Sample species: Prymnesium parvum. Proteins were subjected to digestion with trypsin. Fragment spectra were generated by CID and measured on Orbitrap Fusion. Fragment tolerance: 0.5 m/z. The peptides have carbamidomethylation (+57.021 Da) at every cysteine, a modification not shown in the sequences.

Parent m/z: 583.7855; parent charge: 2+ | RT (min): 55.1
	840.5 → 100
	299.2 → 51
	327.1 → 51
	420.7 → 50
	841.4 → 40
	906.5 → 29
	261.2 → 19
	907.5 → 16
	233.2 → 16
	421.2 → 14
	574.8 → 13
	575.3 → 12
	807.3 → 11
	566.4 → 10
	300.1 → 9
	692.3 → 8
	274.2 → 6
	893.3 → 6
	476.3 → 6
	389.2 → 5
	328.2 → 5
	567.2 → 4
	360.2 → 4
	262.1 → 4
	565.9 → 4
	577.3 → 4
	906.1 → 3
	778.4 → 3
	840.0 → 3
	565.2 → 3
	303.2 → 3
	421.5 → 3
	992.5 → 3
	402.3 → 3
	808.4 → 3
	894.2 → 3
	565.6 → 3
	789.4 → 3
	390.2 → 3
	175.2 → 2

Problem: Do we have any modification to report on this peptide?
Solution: No, nothing to report.

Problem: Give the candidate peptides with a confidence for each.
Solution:
1. IFVDTDSDVR (almost certain)

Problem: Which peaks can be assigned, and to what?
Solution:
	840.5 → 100 [?]
	299.2 → 51 [?]
	327.1 → 51 [?]
	420.7 → 50 [?]
	841.4 → 40 [?]
	906.5 → 29 [y8]
	261.2 → 19 [b2]
	907.5 → 16 [y8 M+1]
	233.2 → 16 [a2]
	421.2 → 14 [?]
	574.8 → 13 [prec-H2O++]
	575.3 → 12 [?]
	807.3 → 11 [y7]
	566.4 → 10 [?]
	300.1 → 9 [?]
	692.3 → 8 [y6]
	274.2 → 6 [y2]
	893.3 → 6 [b8]
	476.3 → 6 [y4]
	389.2 → 5 [y3]
	328.2 → 5 [?]
	567.2 → 4 [?]
	360.2 → 4 [b3]
	262.1 → 4 [?]
	565.9 → 4 [?]
	577.3 → 4 [?]
	906.1 → 3 [?]
	778.4 → 3 [b7]
	840.0 → 3 [?]
	565.2 → 3 [?]
	303.2 → 3 [?]
	421.5 → 3 [?]
	992.5 → 3 [b9]
	402.3 → 3 [?]
	808.4 → 3 [y7 M+1]
	894.2 → 3 [b8 M+1]
	565.6 → 3 [?]
	789.4 → 3 [y7-H2O]
	390.2 → 3 [?]
	175.2 → 2 [y1]

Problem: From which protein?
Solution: Uridine kinase (AB1Y20_023633, A0AB34JGT8), residues 196 to 205.

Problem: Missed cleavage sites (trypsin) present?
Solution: No missed sites.